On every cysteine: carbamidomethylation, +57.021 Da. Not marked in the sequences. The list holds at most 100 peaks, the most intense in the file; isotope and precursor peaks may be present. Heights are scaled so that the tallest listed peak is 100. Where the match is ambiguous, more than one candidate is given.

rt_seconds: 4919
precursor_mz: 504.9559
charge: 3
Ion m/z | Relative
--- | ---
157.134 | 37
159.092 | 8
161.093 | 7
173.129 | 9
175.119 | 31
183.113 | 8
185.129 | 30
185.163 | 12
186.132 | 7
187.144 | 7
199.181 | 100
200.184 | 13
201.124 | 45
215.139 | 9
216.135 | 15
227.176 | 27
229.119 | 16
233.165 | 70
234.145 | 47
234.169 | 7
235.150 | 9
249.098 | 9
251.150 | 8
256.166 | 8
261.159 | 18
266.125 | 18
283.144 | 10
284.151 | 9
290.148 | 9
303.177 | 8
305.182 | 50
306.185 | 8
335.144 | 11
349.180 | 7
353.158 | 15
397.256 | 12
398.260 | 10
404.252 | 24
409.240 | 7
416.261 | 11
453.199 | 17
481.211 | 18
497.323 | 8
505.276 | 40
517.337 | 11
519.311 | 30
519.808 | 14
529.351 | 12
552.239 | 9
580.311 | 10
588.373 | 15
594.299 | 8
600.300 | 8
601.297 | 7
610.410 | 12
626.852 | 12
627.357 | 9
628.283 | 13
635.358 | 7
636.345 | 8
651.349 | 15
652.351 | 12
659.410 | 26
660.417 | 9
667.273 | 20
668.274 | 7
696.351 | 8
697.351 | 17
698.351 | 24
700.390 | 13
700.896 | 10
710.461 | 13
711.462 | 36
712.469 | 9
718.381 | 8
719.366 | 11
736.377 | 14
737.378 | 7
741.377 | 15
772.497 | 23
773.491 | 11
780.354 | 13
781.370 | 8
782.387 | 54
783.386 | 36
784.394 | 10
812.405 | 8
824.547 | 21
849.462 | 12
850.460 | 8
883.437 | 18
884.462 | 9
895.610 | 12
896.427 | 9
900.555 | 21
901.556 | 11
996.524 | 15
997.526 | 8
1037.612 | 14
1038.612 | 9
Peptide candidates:
1. IFSQHQLAALVASK (99%)
Modifications: none; Elemental formula: C69H113N19O19; Precursor error: -0.1 ppm; Intensity explained: 33%; Bonds covered: 11 of 13; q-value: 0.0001; Species: Bombyx mori; Precursor neutral mass: 1511.846 Da; Stretches of unproven order: S3-Q4, S13-K14
Interpreted peaks: y2 +SK (234.145) | y3 +A (305.182) | y4 +V (404.252) | y5 +L (517.337) | y6 +A (588.373) | y7 +A (659.410) | y8 +L (772.497) | y9 +Q (900.555) | y10 +H (1037.612) | y10^2 (519.311) | y12^2 +SQ (626.852) | y13^2 +F (700.390) | b2 +IF (261.159) | b6 (741.377) | b9 +LAA (996.524) | y2-H2O (216.135) | a2 (233.165) | int(LAA) (256.166) | int(SQH-H2O) (335.144) | int(SQH) (353.158) | a2+i (234.169) | y2+i (235.150) | y3+i (306.185) | y10^2+i (519.808) | y12^2+i (627.357) | y7+i (660.417) | y13^2+i (700.896) | y9+i (901.556) | b9+i (997.526) | y10+i (1038.612)

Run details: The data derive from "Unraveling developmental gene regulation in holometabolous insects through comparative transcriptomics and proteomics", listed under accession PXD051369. The sample was sourced from Bombyx mori. Sample conditions: material: whole animal; time: egg, freshly laid (white); stage: egg. Protease used: trypsin. Precursors were fragmented using HCD; instrument: Orbitrap Exploris 480.